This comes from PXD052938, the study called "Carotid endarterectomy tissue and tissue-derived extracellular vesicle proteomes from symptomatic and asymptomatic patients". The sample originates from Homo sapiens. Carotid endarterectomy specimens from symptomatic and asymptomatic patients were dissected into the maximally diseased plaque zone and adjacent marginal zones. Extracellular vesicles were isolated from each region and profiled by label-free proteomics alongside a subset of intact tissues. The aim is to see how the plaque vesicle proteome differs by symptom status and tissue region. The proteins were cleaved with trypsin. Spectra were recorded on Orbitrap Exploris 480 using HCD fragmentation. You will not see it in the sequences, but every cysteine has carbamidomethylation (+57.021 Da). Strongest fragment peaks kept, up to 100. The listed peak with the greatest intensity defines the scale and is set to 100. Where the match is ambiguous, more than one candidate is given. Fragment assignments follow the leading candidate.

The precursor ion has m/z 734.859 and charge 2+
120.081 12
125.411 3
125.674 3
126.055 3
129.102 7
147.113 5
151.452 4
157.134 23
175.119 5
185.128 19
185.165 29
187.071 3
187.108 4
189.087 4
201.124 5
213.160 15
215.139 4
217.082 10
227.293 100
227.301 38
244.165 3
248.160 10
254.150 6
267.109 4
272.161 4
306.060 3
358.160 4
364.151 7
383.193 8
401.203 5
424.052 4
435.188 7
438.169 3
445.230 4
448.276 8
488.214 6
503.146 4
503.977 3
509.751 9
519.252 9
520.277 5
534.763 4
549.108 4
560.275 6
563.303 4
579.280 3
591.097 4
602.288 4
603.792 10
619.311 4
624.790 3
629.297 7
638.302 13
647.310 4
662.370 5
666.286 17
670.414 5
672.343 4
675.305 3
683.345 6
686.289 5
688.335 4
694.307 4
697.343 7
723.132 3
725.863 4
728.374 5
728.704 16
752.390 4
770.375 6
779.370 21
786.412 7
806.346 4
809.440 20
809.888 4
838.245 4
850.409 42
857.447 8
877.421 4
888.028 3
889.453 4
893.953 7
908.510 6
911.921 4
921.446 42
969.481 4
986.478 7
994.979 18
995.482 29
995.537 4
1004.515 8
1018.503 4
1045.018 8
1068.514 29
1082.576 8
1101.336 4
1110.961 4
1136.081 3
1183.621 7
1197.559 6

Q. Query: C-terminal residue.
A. R, that is, arginine.

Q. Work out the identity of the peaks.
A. 175.119 y1 +R | 519.252 y4 +NTE | 666.286 y5 +M[+15.9949] | 779.370 y6 +L | 850.409 y7 +A | 921.446 y8 +A | 1068.514 y9 +F | 534.763 y9^2 | 1197.559 y10 +E | 185.128 b2 +AL | 272.161 b3 +S | 401.203 b4 +E | 619.311 b6 +FA | 602.288 y5-CH4SO | 786.412 y7-CH4SO | 857.447 y8-CH4SO | 1004.515 y9-CH4SO | 254.150 b3-H2O | 383.193 b4-H2O | 157.134 a2 | 244.165 a3 | 364.151 internal-SEF | 435.188 internal-SEFA | 120.081 imm. F

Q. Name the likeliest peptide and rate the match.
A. ALSEFAALM[+15.9949]NTER
Certainty: 99%

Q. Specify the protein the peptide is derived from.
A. CD109 antigen (CD109, Q6YHK3), residues 1190 to 1202.